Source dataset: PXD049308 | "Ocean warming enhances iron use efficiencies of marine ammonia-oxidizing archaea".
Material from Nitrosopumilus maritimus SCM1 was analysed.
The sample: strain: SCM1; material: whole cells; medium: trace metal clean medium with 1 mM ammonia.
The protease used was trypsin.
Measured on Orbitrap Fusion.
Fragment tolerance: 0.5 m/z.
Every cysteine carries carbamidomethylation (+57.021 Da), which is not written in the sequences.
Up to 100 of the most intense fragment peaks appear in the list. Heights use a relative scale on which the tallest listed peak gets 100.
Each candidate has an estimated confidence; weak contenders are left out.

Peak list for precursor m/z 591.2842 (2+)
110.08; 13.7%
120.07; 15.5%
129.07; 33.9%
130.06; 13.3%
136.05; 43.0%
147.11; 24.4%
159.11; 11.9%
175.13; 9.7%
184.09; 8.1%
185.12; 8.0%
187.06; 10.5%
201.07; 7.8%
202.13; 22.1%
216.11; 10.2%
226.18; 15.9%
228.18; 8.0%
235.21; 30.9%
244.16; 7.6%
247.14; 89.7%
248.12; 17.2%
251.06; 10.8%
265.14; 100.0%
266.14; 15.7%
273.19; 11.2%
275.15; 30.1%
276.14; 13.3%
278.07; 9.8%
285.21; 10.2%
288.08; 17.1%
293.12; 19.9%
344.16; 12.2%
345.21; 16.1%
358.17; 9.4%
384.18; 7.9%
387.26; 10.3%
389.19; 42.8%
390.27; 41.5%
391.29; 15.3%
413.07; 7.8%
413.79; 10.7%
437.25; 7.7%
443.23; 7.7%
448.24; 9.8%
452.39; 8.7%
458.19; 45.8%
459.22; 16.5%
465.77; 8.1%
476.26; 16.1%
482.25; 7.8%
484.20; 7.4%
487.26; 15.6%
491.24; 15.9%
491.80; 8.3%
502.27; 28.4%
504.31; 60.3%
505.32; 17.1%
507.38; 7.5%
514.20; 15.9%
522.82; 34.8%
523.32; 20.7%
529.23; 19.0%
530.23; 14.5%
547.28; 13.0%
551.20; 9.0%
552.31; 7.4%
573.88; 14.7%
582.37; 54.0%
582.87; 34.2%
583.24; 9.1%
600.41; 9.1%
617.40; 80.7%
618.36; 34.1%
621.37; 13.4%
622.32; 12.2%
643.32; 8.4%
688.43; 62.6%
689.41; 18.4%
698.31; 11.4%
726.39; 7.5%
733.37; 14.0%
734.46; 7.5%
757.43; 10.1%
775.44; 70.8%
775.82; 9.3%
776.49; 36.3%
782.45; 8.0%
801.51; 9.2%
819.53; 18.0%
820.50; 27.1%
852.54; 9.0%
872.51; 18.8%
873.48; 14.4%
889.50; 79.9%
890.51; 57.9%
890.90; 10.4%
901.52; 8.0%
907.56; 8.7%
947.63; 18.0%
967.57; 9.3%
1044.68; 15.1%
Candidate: EYNSALNGWK, 99%
Calculated monoisotopic mass: 1180.5513 Da
Mass error: +2.2 ppm
Matched intensity: 44%
Cleavages seen: 6 of 9
Species: Nitrosopumilus maritimus
Precursor neutral mass: 1180.554 Da
Explained peaks:
y1-H2O 129.07
imm. Y 136.05
y1 147.11
imm. W 159.11
a2 265.14
b2-H2O 275.15
b2 293.12
b3-H2O 389.19
b4-H2O 476.26
y4-NH3 487.26
y4 504.31
y4 isotope 505.32
b5-H2O 547.28
precursor-H2O++ 582.37
y5 617.40
y5 isotope 618.36
y6 688.43
y6 isotope 689.41
y7-H2O 757.43
y7 775.44
y8-NH3 872.51
y8 889.50
y8 isotope 890.51